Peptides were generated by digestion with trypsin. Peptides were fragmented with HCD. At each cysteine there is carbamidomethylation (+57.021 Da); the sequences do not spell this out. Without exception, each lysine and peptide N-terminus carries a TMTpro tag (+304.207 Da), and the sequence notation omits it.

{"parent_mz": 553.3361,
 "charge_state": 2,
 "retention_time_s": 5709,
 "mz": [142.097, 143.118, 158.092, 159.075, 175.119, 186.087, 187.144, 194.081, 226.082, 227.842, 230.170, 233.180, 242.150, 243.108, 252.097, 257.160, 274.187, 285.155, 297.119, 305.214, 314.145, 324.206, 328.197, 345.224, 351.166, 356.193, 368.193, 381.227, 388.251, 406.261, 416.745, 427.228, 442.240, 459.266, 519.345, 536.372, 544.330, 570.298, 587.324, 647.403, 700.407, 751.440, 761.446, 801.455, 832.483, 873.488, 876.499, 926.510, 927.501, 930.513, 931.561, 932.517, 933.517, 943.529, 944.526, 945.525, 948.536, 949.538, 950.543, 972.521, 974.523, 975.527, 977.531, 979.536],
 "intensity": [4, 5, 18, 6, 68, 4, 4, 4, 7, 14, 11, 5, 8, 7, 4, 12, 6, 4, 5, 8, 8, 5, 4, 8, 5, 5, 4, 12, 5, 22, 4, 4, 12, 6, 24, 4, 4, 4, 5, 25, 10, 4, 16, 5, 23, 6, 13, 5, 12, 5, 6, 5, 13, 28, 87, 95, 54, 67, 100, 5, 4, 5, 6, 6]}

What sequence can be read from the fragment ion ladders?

Precursor at m/z 553.3361 and 2+, hence neutral mass 1104.658 Da.

For the y series, read from the C-terminus and start from water plus a proton (19.018):
y1 175.119: +156.101 = R
y2 274.187: +99.068 = V
y3 345.224: +71.037 = A
y4 459.266: +114.042 = N
y5 587.324: +128.058 = Q
y6 700.407: +113.083 = L/I
Delta mass, final y ion to intact peptide (MH+): 405.26 = T with the terminal +304.21

b series read N-terminus first; origin at a proton (1.007):
b1 406.261: +405.254 = T with the terminal +304.21
b2 519.345: +113.084 = L/I
b3 647.403: +128.058 = Q
b4 761.446: +114.043 = N
b5 832.483: +71.037 = A
Interval from the last b ion to the full peptide (MH+ less H2O): 255.17 = maybe R + V; order not shown

The spectrum is assigned to TLQNAVR, calculated mass 1104.658 Da. Note that the steps do not separate L from I.

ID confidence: 99%
Matched peaks: {"y1-17": 158.092, "y1": 175.119, "y2-17": 257.160, "y2": 274.187, "internal-NAV": 285.155, "tag ion": 305.214, "internal-QNA": 314.145, "y3-17": 328.197, "y3": 345.224, "internal-LQN": 356.193, "b1": 406.261, "internal-LQNA": 427.228, "y4-17": 442.240, "y4": 459.266, "b2": 519.345, "prec-18^2+": 544.330, "y5-17": 570.298, "y5": 587.324, "b3": 647.403, "y6": 700.407, "b4": 761.446, "b5": 832.483}